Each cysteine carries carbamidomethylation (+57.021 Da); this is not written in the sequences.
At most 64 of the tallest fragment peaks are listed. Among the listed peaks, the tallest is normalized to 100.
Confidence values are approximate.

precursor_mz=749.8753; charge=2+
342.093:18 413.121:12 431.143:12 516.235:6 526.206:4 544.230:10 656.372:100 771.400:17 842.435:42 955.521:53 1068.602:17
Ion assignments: 656.372 [y6], 771.400 [y7], 842.435 [y8], 955.521 [y9], 1068.602 [y10], 431.143 [b4], 544.230 [b5], 342.093 [b3-H2O], 526.206 [b5-H2O]
ID: EDDALLADPSLSPR
ID confidence: 90%
Calculated mass: 1497.7311 Da | Precursor error: +3.3 ppm | Matched intensity: 94% | Backbone bonds with an ion: 5 of 13 | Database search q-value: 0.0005 | Residues whose order the peaks leave open: E1-A4, P9-R14

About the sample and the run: This one is from Arabidopsis thaliana. Experimental condition: strain: Col-0; time: 2.5 weeks growth; medium: soil, 16 hour photoperiod. Enzyme used for proteolysis: trypsin. These spectra were measured on Q Exactive.